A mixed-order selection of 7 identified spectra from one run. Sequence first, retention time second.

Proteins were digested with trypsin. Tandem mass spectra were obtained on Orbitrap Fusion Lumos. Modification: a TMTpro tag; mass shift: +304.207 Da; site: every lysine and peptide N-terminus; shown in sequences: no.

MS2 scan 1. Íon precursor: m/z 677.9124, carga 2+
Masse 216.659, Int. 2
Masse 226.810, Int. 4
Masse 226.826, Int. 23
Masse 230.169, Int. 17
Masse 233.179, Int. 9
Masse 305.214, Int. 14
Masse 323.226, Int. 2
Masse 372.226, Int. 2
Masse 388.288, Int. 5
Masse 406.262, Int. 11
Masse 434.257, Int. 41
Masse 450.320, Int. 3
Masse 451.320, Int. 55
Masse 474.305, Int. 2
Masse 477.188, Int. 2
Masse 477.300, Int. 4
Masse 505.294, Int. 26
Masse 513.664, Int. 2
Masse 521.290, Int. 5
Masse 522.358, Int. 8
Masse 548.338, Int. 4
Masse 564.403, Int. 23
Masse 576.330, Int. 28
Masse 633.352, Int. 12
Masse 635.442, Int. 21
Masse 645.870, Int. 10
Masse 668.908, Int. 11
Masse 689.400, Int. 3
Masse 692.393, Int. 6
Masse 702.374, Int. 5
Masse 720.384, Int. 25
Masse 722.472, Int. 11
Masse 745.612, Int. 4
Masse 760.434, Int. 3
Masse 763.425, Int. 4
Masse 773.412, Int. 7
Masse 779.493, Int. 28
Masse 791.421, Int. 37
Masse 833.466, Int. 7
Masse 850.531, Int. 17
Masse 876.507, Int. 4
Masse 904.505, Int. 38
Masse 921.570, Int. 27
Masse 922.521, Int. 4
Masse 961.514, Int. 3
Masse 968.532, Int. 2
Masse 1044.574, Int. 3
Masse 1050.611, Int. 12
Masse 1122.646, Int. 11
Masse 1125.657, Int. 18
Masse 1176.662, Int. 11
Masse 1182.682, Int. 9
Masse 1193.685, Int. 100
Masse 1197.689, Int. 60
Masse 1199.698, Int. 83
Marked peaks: 451.320 -> y1; 564.403 -> y2; 635.442 -> y3; 722.472 -> y4; 779.493 -> y5; 850.531 -> y6; 921.570 -> y7; 434.257 -> b1; 505.294 -> b2; 576.330 -> b3; 633.352 -> b4; 720.384 -> b5; 791.421 -> b6; 904.505 -> b7; 702.374 -> b5-18; 773.412 -> b6-18; 406.262 -> a1; 477.300 -> a2; 548.338 -> a3; 692.393 -> a5; 763.425 -> a6; 876.507 -> a7; 668.908 -> precursor-18^2; 305.214 -> tag ion
Sequence: EAAGSALK, almost certain, 99%
tR = 44.9 min

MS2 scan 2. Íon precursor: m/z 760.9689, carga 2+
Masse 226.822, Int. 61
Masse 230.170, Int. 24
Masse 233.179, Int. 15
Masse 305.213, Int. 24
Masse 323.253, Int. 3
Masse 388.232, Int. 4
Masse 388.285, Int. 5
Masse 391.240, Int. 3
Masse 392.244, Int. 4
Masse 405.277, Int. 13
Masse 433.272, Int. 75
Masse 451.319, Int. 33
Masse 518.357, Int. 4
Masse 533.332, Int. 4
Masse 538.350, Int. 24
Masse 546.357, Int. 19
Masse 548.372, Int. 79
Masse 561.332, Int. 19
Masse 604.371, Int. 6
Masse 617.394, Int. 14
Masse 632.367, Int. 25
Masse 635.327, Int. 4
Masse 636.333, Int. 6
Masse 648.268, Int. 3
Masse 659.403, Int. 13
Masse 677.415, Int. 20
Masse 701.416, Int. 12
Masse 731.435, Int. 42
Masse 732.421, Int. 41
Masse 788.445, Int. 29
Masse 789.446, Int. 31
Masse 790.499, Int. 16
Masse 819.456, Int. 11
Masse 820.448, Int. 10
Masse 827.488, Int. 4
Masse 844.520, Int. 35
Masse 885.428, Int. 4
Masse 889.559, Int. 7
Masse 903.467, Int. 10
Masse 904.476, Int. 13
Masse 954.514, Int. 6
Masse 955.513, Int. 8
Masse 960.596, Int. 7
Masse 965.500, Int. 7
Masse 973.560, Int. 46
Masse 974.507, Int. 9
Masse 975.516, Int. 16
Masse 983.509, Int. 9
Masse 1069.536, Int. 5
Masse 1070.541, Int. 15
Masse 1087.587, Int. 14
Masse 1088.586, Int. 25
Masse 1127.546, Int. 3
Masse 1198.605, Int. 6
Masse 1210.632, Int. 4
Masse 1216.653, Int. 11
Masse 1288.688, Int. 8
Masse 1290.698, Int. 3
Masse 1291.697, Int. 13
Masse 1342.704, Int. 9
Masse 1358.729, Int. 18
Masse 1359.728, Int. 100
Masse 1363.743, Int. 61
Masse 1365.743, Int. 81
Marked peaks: 451.319 -> y1; 548.372 -> y2; 677.415 -> y3; 790.499 -> y4; 889.559 -> y5; 960.596 -> y6; 433.272 -> b1; 561.332 -> b2; 632.367 -> b3; 731.435 -> b4; 844.520 -> b5; 973.560 -> b6; 659.403 -> y3-18; 827.488 -> b5-17; 405.277 -> a1; 533.332 -> a2; 604.371 -> a3; 305.213 -> tag ion
Sequence: QQAVIEPK, almost certain, 99%
Another precursor seems to contribute: QLADSYSK [z=2] - 538.350 -> y2; 546.357 -> b2; 617.394 -> b3; 701.416 -> y3; 732.421 -> b4; 788.445 -> y4; 819.456 -> b5; 903.467 -> y5; 974.507 -> y6; 1087.587 -> y7
tR = 49.3 min

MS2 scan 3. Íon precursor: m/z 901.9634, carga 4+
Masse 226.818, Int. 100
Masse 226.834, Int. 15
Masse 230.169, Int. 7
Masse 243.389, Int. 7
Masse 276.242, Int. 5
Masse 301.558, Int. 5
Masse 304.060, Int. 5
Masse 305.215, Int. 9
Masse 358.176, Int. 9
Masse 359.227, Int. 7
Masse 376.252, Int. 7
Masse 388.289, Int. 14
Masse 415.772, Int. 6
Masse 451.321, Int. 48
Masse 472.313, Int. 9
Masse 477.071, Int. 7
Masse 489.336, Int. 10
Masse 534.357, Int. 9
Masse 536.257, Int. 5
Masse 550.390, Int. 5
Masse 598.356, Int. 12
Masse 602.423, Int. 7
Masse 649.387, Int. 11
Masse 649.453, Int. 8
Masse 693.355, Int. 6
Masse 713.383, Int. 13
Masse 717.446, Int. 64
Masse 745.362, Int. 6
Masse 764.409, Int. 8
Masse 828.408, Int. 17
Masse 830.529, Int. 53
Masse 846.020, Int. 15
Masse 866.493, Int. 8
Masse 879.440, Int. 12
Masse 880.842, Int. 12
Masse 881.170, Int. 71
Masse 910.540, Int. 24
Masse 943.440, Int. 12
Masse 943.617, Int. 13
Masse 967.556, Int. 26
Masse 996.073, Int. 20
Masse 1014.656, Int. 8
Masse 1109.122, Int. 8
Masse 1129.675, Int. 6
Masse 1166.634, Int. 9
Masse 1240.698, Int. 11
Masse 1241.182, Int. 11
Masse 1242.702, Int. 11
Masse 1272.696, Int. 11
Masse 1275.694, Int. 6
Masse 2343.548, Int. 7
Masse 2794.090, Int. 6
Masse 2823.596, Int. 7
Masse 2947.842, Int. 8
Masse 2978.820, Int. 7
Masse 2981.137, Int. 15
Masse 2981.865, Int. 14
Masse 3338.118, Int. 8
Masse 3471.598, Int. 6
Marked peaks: 451.321 -> y1; 598.356 -> y2; 713.383 -> y3; 828.408 -> y4; 943.440 -> y5; 536.257 -> y6^2; 376.252 -> b1; 489.336 -> b2; 602.423 -> b3; 717.446 -> b4; 830.529 -> b5; 943.617 -> b6; 1014.656 -> b7; 1129.675 -> b8; 846.020 -> b10^2; 910.540 -> b11^2; 967.556 -> b12^2; 996.073 -> b13^2; 1109.122 -> b15^2; 1166.634 -> b16^2; 534.357 -> y2-64; 649.387 -> y3-64; 764.409 -> y4-64; 879.440 -> y5-64; 1240.698 -> b9-18; 305.215 -> tag ion
Sequence: ALLDILADEKENGPEDTTQDDDM(+15.99)K, almost certain, 99%
tR = 84.8 min

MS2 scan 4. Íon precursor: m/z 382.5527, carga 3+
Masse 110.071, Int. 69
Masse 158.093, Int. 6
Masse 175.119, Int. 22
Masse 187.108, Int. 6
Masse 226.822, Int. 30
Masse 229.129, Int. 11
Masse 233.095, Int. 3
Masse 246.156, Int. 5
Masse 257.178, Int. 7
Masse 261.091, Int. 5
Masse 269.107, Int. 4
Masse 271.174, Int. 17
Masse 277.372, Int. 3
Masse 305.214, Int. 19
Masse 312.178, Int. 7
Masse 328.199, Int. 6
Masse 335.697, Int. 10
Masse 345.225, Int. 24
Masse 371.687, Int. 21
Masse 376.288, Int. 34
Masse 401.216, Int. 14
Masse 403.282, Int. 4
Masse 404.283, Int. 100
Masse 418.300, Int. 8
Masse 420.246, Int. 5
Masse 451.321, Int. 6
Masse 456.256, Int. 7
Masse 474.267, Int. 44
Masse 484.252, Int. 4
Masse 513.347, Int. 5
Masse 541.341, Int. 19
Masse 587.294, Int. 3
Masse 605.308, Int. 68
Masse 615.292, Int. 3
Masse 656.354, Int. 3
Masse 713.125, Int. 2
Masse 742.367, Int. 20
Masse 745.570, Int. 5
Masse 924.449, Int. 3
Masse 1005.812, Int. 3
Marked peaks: 175.119 -> y1; 246.156 -> y2; 345.225 -> y3; 474.267 -> y4; 605.308 -> y5; 742.367 -> y6; 371.687 -> y6^2; 404.283 -> b1; 541.341 -> b2; 271.174 -> b2^2; 401.216 -> b4^2; 158.093 -> y1-17; 229.129 -> y2-17; 328.199 -> y3-17; 456.256 -> y4-18; 587.294 -> y5-18; 376.288 -> a1; 513.347 -> a2; 233.095 -> int ME-28; 261.091 -> int ME; 269.107 -> int HM; 110.071 -> Imm-H; 305.214 -> tag ion
Sequence: VHMEVAR, almost certain, 99%
tR = 38.4 min

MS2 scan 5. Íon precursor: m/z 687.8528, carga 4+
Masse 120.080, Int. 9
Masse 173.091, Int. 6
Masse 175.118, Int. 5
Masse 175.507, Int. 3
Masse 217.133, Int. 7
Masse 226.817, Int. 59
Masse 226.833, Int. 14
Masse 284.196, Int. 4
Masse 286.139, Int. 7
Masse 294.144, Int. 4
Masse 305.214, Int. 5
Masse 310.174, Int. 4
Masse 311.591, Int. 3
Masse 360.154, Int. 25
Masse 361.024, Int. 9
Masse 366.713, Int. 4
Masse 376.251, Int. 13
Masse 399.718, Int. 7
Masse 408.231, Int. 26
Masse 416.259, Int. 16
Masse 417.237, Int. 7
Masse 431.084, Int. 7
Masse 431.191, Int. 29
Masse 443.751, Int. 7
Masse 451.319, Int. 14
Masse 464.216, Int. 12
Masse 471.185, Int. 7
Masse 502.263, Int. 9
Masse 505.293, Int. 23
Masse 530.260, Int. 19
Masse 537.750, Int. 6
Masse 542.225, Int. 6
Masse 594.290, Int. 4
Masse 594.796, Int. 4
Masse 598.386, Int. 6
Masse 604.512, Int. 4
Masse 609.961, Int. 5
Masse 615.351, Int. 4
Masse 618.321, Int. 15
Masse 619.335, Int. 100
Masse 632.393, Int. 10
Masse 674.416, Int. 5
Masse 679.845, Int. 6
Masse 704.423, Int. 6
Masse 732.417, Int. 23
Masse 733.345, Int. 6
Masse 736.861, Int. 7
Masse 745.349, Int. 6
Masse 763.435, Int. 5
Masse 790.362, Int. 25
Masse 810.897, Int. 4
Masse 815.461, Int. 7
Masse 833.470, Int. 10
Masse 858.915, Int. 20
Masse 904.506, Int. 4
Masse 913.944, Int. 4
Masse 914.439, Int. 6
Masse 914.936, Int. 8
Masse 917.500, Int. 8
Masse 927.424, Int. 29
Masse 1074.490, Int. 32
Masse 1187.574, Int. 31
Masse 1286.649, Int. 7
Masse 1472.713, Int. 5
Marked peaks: 175.118 -> y1; 416.259 -> y3; 618.321 -> y5; 733.345 -> y6; 790.362 -> y7; 927.424 -> y8; 464.216 -> y8^2; 1074.490 -> y9; 537.750 -> y9^2; 1187.574 -> y10; 594.290 -> y10^2; 1286.649 -> y11; 1472.713 -> y13; 736.861 -> y13^2; 858.915 -> y15^2; 376.251 -> b1; 505.293 -> b2; 619.335 -> b3; 732.417 -> b4; 833.470 -> b5; 904.506 -> b6; 913.944 -> y16-18^2; 914.439 -> y16-17^2; 815.461 -> b5-18; 704.423 -> a4; 173.091 -> int TA; 284.196 -> int AVI; 286.139 -> int DAV; 360.154 -> int PFD; 431.191 -> int PFDA; 530.260 -> int PFDAV; 120.080 -> Imm-F; 305.214 -> tag ion; 594.796 -> y10^2 iso1; 914.936 -> y16-17^2 iso1
Sequence: AENITAQPFDAVIFHGDSDQLR, almost certain, 99%
tR = 80.9 min

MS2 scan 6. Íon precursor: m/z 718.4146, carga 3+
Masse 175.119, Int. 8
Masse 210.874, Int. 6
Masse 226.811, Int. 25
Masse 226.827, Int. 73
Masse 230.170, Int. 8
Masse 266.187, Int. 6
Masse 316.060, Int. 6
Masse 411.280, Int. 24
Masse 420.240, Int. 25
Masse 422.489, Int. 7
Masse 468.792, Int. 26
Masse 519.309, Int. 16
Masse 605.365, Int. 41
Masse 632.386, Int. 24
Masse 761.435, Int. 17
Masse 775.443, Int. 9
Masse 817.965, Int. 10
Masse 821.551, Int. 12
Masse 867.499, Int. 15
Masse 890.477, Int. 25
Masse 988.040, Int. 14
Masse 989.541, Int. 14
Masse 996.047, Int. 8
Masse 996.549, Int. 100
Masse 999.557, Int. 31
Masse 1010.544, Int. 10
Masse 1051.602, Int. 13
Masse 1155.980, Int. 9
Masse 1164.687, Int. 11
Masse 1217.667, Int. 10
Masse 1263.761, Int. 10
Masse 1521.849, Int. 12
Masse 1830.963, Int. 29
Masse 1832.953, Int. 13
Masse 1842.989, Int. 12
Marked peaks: 175.119 -> y1; 821.551 -> y4; 411.280 -> y4^2; 468.792 -> y5^2; 1051.602 -> y6; 1164.687 -> y7; 1263.761 -> y8; 1521.849 -> y10; 817.965 -> y11^2; 867.499 -> y12^2; 420.240 -> b1; 519.309 -> b2; 632.386 -> b3; 761.435 -> b4; 890.477 -> b5; 989.541 -> b6; 1217.667 -> b8
Sequence: DVLEEVIDDLKTR, almost certain, 99%
tR = 91.0 min

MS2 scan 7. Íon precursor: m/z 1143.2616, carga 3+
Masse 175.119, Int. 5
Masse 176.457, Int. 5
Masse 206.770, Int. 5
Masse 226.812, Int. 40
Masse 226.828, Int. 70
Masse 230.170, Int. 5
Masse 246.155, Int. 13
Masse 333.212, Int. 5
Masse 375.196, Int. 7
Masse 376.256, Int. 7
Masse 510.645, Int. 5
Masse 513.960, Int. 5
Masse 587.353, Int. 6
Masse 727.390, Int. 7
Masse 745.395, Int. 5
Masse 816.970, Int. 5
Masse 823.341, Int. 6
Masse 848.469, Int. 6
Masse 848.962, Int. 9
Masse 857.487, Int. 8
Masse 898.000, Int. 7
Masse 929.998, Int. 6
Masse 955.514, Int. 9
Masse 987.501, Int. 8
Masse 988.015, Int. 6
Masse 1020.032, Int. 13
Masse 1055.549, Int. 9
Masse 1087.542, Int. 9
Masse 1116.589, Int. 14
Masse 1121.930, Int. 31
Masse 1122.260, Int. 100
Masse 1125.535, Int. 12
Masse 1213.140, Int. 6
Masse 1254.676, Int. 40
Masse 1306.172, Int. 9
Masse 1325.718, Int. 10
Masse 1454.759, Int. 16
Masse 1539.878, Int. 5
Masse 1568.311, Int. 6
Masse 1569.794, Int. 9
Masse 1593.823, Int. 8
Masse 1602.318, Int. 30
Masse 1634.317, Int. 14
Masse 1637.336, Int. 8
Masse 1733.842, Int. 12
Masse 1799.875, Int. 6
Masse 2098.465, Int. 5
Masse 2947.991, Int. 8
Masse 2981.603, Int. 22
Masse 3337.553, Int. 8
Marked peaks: 175.119 -> y1; 246.155 -> y2; 375.196 -> y3; 587.353 -> y5; 857.487 -> y8; 1254.676 -> y12; 1325.718 -> y13; 1454.759 -> y14; 1569.794 -> y15; 1213.140 -> y19^2; 376.256 -> b1; 727.390 -> b4; 848.469 -> b9^2; 929.998 -> b10^2; 987.501 -> b11^2; 1087.542 -> b13^2; 1121.930 -> precursor-64^3; 1122.260 -> precursor-64^3 iso1
Sequence: ASYTM(+15.99)EFLKYDEAPSNVAQAVIEAR, almost certain, 99%
tR = 83.7 min